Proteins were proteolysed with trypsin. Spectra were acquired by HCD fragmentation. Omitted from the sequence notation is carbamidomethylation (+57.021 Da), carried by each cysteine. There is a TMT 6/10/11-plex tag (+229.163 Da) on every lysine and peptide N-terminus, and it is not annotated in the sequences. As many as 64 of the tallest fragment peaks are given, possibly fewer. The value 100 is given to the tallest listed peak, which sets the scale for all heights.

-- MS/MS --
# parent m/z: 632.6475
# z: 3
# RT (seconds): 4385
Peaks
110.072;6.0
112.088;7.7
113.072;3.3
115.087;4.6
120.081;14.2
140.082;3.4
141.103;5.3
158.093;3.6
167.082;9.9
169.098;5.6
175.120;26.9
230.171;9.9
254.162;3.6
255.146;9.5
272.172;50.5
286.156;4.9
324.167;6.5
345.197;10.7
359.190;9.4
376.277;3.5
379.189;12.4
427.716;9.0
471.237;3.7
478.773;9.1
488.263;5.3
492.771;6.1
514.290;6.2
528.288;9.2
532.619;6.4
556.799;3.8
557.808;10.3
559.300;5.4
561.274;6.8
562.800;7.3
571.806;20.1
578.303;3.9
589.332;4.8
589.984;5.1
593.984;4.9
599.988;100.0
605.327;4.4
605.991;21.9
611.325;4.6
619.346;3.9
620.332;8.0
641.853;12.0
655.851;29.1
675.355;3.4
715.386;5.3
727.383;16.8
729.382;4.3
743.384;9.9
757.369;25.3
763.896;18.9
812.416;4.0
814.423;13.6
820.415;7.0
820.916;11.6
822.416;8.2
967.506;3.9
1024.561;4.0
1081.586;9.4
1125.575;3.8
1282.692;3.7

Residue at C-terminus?
Arginine (R)

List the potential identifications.
DSERGPLASPAFS[Phospho]PR, 99%

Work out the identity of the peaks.
imm. R-NH3 at 112.088 | imm. F at 120.081 | internal PA-CO at 141.103 | y1-NH3 at 158.093 | internal PA at 169.098 | y1 at 175.120 | cleaved tag at 230.171 | y2-H2O at 254.162 | y2-NH3 at 255.146 | y2 at 272.172 | b1 at 345.197 | b4++ at 359.190 | b5-NH3++ at 379.189 | b6-NH3++ at 427.716 | y4-H3PO4 at 488.263 | b7++ at 492.771 | b8++ at 528.288 | y5-H3PO4 at 559.300 | b3 at 561.274 | b9-H2O++ at 562.800 | b9++ at 571.806 | precursor-H3PO4+++ at 599.988 | b10-H2O++ at 611.325 | y12-H3PO4++ at 619.346 | b10++ at 620.332 | b11++ at 655.851 | y14-H3PO4++ at 727.383 | b12++ at 729.382 | y7-H3PO4 at 743.384 | b5-NH3 at 757.369 | b13-H3PO4++ at 763.896 | b14-H3PO4++ at 812.416 | y8-H3PO4 at 814.423 | b7-NH3 at 967.506 | y10-H3PO4 at 1024.561 | y11-H3PO4 at 1081.586 | b9-NH3 at 1125.575

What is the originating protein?
SH3 and multiple ankyrin repeat domains protein 3 (Shank3, Q4ACU6), residues 1151 to 1165.